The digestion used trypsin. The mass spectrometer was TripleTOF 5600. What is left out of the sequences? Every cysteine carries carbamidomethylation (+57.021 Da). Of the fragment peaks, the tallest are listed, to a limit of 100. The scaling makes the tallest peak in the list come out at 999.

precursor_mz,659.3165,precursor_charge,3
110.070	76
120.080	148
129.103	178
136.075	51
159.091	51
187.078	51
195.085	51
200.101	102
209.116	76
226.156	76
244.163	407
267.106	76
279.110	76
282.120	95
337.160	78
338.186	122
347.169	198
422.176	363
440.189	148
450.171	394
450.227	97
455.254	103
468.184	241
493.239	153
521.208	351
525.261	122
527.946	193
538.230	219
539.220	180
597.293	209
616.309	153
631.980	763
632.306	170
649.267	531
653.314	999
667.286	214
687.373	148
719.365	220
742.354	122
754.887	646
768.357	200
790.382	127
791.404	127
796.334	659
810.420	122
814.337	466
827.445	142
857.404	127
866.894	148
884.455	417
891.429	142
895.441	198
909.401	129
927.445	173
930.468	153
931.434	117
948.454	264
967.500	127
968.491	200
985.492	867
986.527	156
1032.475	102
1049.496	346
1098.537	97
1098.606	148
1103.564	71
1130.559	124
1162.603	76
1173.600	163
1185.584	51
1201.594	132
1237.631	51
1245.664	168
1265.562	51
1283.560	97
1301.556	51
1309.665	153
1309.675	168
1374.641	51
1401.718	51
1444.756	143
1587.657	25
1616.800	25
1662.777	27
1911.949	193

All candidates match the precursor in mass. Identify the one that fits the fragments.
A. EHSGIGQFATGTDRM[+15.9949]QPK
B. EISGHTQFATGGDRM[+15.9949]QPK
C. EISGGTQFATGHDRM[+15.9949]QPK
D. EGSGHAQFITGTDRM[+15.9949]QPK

D
Matching the b and y ions to the spectrum gives 11 for A, 5 for B, 8 for C and 19 for D.

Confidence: 99%
Fragment annotation: 653.314 -> p-H2O+++, 796.334 -> b8-H2O, 754.887 -> y13++, 649.267 -> b7-H2O, 814.337 -> b8, 244.163 -> y2, 450.171 -> b5-H2O, 521.208 -> b6-H2O, 1049.496 -> y9, 948.454 -> y8, 468.184 -> b5, 719.365 -> y12++, 667.286 -> b7, 597.293 -> y16+++, 895.441 -> y16++, 539.220 -> b6, 129.103 -> y1-H2O, 927.445 -> b9, 1245.664 -> y11-CH4SO, 930.468 -> y8-H2O, 1309.665 -> y11, 120.080 -> Imm-F, 440.189 -> a5, 866.894 -> b16++, 1444.756 -> y13-CH4SO, 827.445 -> y7-CH4SO, 891.429 -> y7, 790.382 -> y6, 338.186 -> y5++, 525.261 -> y9++, 931.434 -> y8-NH3, 1032.475 -> y9-NH3, 1283.560 -> b13-H2O, 282.120 -> int(SGH), 110.070 -> Imm-H, 226.156 -> y2-H2O, 1162.603 -> y10, 1301.556 -> b13, 1587.657 -> b15-NH3